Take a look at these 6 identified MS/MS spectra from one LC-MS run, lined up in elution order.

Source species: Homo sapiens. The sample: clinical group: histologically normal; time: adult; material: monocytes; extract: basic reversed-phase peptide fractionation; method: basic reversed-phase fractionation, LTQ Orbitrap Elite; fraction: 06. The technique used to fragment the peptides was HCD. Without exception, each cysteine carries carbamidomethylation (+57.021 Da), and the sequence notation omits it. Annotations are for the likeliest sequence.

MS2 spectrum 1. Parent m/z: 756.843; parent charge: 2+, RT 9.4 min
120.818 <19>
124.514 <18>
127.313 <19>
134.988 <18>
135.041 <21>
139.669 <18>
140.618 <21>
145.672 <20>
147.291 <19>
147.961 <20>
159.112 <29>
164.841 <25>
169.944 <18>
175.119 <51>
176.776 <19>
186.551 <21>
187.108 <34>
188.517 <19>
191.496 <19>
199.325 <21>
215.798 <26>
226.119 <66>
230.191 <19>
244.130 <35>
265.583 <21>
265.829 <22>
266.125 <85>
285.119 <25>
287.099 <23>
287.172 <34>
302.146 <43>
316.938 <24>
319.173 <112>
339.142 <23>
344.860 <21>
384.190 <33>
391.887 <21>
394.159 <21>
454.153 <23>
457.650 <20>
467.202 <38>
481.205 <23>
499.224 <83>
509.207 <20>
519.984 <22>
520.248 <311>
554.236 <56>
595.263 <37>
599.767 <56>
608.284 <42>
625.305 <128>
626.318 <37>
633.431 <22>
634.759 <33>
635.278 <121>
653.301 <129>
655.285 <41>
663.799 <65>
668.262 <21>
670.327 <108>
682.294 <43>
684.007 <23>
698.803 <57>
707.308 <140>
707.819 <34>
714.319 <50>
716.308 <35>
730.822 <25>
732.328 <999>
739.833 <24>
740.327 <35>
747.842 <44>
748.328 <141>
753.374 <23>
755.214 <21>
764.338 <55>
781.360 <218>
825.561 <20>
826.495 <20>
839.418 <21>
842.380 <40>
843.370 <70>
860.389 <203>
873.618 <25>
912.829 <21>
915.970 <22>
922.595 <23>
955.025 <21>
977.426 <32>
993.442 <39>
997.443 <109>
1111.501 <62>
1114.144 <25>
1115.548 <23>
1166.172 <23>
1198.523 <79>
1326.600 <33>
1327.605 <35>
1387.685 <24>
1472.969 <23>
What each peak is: 175.12 y1; 319.17 y3; 520.25 y5; 635.28 y6; 732.33 y7; 860.39 y8; 997.44 y9; 499.22 y9^2; 1198.52 y11; 599.77 y11^2; 663.80 y13^2; 707.31 y14^2; 187.11 b2; 244.13 b3; 653.30 b7; 781.36 b8; 993.44 b10; 302.15 y3-NH3; 714.32 y7-H2O; 842.38 y8-H2O; 843.37 y8-NH3; 655.29 y13-NH3^2; 698.80 y14-NH3^2; 226.12 b3-H2O; 384.19 b5-H2O; 764.34 b8-NH3; 159.11 a2; 625.31 a7; 747.84 p-H2O^2; 748.33 p-NH3^2; 266.13 int(HQ); 339.14 int(SNH); 467.20 int(SNHQ)
First choice: VSGASNHQPN[Deamidated]SNSGR (very strong)
Elemental formula: C58H93N23O25
Calculated monoisotopic mass: 1511.6713 Da
Protein match: Isoleucine--tRNA ligase, mitochondrial (IARS2, Q9NSE4)

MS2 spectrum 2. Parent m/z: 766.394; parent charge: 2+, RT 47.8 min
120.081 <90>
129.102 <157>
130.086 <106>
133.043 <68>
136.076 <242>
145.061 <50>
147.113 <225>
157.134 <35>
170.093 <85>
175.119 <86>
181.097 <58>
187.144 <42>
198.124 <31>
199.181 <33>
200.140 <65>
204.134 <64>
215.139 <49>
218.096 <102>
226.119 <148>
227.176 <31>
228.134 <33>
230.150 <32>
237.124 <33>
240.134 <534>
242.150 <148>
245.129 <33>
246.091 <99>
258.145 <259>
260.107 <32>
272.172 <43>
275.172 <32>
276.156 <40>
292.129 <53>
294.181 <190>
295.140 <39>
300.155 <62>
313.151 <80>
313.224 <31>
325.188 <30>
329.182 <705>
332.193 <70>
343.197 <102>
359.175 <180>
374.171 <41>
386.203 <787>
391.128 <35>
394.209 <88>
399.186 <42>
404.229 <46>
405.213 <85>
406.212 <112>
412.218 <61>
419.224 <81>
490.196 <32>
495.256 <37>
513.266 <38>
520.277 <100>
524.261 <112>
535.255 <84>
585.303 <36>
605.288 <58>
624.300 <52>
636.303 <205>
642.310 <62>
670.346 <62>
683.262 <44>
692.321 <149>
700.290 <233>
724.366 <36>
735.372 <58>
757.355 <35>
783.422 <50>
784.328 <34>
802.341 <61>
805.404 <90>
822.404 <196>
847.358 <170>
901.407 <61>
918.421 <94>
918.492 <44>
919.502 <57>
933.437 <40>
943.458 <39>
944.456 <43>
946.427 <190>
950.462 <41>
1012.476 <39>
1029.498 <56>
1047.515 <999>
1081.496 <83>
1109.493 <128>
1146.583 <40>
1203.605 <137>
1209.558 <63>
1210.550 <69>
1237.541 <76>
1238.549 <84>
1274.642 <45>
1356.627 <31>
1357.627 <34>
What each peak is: 147.11 y1; 406.21 y3; 535.26 y4; 636.30 y5; 735.37 y6; 822.40 y7; 950.46 y8; 1047.52 y9; 524.26 y9^2; 1146.58 y10; 1203.61 y11; 1274.64 y12; 145.06 b1; 258.15 b2; 329.18 b3; 386.20 b4; 129.10 y1-H2O; 130.09 y1-NH3; 933.44 y8-NH3; 1029.50 y9-H2O; 240.13 b2-H2O; 230.15 a2; 198.12 int(PQ-CO); 226.12 int(PQ); 228.13 int(AGV); 242.15 int(IAG); 260.11 int(CV); 295.14 int(PQS-H2O); 313.15 int(PQS); 325.19 int(VPQ); 391.13 int(TEC); 412.22 int(VPQS); 490.20 int(VTEC); 513.27 int(PQSVT); 642.31 int(PQSVTE); 133.04 immonium C(cam)
First choice: [Carbamyl]-TIAGVPQSVTECVK (very strong)
Elemental formula: C64H110N18O23S
Calculated monoisotopic mass: 1530.7712 Da
Protein match: Poly(rC)-binding protein 1 (PCBP1, Q15365)

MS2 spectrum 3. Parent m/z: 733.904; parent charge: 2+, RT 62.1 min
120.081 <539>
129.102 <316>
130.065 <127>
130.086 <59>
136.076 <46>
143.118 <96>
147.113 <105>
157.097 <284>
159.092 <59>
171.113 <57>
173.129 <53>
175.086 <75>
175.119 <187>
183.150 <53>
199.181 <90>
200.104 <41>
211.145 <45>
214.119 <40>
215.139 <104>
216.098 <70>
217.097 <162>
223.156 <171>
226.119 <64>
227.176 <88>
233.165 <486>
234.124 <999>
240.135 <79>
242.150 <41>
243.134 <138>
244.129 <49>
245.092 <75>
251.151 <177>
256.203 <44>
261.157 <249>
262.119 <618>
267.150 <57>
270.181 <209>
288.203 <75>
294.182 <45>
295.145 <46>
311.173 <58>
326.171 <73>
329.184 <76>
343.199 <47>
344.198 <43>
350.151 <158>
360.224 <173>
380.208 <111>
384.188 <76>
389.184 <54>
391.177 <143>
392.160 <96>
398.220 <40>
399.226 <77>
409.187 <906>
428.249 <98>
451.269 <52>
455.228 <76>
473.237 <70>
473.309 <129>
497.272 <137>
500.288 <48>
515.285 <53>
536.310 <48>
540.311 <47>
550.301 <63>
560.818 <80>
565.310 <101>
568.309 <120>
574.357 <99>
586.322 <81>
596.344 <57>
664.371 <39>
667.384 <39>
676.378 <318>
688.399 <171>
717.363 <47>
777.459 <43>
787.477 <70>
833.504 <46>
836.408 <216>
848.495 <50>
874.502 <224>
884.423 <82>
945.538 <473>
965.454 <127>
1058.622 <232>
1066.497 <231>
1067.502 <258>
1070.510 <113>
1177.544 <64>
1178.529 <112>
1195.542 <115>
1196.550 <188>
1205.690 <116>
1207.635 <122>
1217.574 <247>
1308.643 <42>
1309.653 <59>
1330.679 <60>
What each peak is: 147.11 y1; 261.16 y2; 360.22 y3; 473.31 y4; 574.36 y5; 688.40 y6; 874.50 y8; 945.54 y9; 1058.62 y10; 1205.69 y11; 262.12 b2; 409.19 b3; 129.10 y1-H2O; 130.09 y1-NH3; 244.13 y2-NH3; 343.20 y3-NH3; 245.09 b2-NH3; 391.18 b3-H2O; 392.16 b3-NH3; 234.12 a2; 214.12 int(VN); 215.14 int(TL); 216.10 int(NT); 267.15 int(FF-CO); 295.15 int(FF); 311.17 int(NTL-H2O); 329.18 int(NTL); 428.25 int(VNTL); 120.08 immonium F
First choice: NFFIASVNTLVNK (very strong)
Elemental formula: C68H107N17O19
Calculated monoisotopic mass: 1465.7929 Da
Protein match: Arfaptin-1 (ARFIP1, P53367)

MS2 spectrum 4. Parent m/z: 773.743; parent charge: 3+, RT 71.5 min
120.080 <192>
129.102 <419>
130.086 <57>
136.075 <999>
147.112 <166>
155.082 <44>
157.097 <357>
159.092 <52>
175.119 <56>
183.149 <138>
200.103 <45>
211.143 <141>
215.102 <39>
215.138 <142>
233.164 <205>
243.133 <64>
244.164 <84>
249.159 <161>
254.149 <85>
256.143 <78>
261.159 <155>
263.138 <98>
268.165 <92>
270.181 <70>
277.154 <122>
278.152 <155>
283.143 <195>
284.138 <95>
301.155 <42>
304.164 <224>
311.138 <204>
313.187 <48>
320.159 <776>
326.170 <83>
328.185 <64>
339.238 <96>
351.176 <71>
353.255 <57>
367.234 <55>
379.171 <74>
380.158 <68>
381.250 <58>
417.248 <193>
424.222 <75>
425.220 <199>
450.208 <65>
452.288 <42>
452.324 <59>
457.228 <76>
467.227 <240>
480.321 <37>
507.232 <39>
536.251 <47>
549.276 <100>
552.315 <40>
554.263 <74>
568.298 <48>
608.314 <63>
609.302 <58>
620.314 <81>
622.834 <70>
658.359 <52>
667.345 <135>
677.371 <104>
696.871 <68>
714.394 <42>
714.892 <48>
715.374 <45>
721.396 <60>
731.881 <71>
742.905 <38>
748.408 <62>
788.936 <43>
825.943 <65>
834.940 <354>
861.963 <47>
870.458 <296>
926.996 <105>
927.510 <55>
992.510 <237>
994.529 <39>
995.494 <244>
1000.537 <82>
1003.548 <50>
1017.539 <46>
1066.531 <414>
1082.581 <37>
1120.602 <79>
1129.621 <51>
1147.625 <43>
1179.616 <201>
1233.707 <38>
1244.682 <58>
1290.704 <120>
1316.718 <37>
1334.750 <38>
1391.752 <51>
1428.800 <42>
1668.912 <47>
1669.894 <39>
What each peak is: 147.11 y1; 278.15 y2; 425.22 y3; 554.26 y4; 667.35 y5; 992.51 y8; 1120.60 y9; 1290.70 y11; 714.39 y12^2; 742.91 y13^2; 834.94 y15^2; 870.46 y16^2; 927.00 y17^2; 1000.54 y18^2; 157.10 b1; 320.16 b2; 467.23 b3; 130.09 y1-NH3; 536.25 y4-H2O; 825.94 y15-H2O^2; 129.10 a1; 183.15 int(PL-CO); 211.14 int(PL); 215.14 int(IE-CO); 233.16 int(FI-CO); 243.13 int(IE); 261.16 int(FI); 283.14 int(YF-CO); 311.14 int(YF); 326.17 int(PLD); 339.24 int(LKP); 379.17 int(PSGH); 424.22 int(YFI); 452.32 int(LKPL); 549.28 int(PSGHGL); 568.30 int(PLDIE); 120.08 immonium F; 136.08 immonium Y; 714.89 y12^2 13C
First choice: [Carbamyl]-LYFIAPSGHGLKPLDIEFMK (very strong)
Elemental formula: C110H167N25O28S
Calculated monoisotopic mass: 2318.2133 Da
Protein match: Septin-7 (SEPTIN7, Q16181)

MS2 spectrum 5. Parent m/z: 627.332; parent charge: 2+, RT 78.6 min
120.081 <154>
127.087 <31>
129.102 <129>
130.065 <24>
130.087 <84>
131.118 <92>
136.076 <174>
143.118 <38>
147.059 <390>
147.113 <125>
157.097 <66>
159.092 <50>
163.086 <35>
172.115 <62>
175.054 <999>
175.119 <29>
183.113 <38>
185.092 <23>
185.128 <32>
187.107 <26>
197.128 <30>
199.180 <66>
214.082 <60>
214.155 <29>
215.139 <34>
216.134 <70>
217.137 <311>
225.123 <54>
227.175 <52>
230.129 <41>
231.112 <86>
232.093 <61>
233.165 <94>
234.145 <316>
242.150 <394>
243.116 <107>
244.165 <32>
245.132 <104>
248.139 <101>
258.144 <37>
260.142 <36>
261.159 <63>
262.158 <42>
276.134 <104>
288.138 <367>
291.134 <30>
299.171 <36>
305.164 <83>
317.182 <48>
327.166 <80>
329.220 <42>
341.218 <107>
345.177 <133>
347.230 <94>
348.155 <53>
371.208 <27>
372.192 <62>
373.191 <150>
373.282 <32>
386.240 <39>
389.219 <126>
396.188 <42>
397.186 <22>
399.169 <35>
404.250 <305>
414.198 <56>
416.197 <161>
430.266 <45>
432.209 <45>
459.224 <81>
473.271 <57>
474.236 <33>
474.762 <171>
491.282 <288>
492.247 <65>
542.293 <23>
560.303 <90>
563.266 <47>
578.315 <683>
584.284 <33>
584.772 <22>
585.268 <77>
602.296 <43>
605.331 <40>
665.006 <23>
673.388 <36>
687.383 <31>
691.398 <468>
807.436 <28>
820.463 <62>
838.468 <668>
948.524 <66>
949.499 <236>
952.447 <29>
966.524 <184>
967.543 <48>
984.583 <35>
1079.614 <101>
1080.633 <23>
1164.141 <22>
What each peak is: 147.11 y1; 234.15 y2; 347.23 y3; 404.25 y4; 491.28 y5; 578.32 y6; 691.40 y7; 838.47 y8; 966.52 y9; 1079.61 y10; 175.05 b1; 288.14 b2; 416.20 b3; 563.27 b4; 129.10 y1-H2O; 130.09 y1-NH3; 216.13 y2-H2O; 329.22 y3-H2O; 386.24 y4-H2O; 473.27 y5-H2O; 560.30 y6-H2O; 673.39 y7-H2O; 820.46 y8-H2O; 948.52 y9-H2O; 949.50 y9-NH3; 474.76 y9-H2O^2; 399.17 b3-NH3; 147.06 a1; 260.14 a2; 214.08 int(SSG-H2O); 214.16 int(LQ-CO); 232.09 int(SSG); 233.17 int(FI-CO); 242.15 int(LQ); 248.14 int(QF-CO); 258.14 int(SGL); 261.16 int(FI); 276.13 int(QF); 345.18 int(ISSG); 389.22 int(LQF); 120.08 immonium F
First choice: [Carbamyl]-MLQFISSGLSK (very strong)
Elemental formula: C55H92N14O17S
Calculated monoisotopic mass: 1252.6486 Da
Protein match: Aconitate hydratase, mitochondrial (ACO2, Q99798)

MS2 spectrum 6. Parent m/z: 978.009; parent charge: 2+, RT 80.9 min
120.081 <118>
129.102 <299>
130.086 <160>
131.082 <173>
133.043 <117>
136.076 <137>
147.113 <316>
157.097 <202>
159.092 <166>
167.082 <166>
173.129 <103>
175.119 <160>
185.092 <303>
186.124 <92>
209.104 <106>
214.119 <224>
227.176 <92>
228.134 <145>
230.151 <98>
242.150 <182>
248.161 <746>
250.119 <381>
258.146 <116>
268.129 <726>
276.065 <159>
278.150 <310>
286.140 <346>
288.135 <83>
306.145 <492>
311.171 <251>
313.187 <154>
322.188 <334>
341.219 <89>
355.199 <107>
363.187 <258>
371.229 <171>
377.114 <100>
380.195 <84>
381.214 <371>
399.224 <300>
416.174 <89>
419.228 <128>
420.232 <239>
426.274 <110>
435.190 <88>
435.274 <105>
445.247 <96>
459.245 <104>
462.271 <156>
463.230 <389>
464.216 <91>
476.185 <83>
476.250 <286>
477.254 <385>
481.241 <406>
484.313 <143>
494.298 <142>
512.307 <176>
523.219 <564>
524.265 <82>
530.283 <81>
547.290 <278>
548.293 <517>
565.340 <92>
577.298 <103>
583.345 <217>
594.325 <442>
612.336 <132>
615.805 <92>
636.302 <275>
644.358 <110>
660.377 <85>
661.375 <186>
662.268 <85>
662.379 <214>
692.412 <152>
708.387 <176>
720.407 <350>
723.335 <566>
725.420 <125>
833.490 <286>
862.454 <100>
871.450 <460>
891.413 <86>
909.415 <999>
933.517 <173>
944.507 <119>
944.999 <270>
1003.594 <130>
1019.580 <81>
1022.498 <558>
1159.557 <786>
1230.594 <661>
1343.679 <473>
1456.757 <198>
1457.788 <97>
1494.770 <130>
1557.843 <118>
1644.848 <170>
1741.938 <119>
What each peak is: 147.11 y1; 248.16 y2; 363.19 y3; 523.22 y4; 636.30 y5; 723.34 y6; 909.42 y7; 1022.50 y8; 1159.56 y9; 1230.59 y10; 615.81 y10^2; 1343.68 y11; 1456.76 y12; 1644.85 y14; 871.45 y15^2; 214.12 b2; 311.17 b3; 612.34 b6; 725.42 b7; 933.52 b9; 129.10 y1-H2O; 130.09 y1-NH3; 230.15 y2-H2O; 862.45 y15-H2O^2; 380.20 b4-H2O; 481.24 b5-H2O; 594.33 b6-H2O; 186.12 a2; 157.10 int(PS-CO); 167.08 int(PS-H2O); 185.09 int(PS); 209.10 int(AH); 227.18 int(LL); 268.13 int(PST-H2O); 276.07 int(CD); 286.14 int(PST); 322.19 int(LAH); 377.11 int(CDT); 399.22 int(LPST); 435.27 int(LLAH); 476.19 int(SLCD); 512.31 int(PSTLL); 524.27 int(HIWS); 583.35 int(PSTLLA); 133.04 immonium C(cam); 159.09 immonium W
First choice: [Carbamyl]-GLPSTLLAHIWSLCDTK (very strong)
Elemental formula: C87H139N23O26S
Calculated monoisotopic mass: 1953.9982 Da
Protein match: Epidermal growth factor receptor substrate 15 (EPS15, P42566)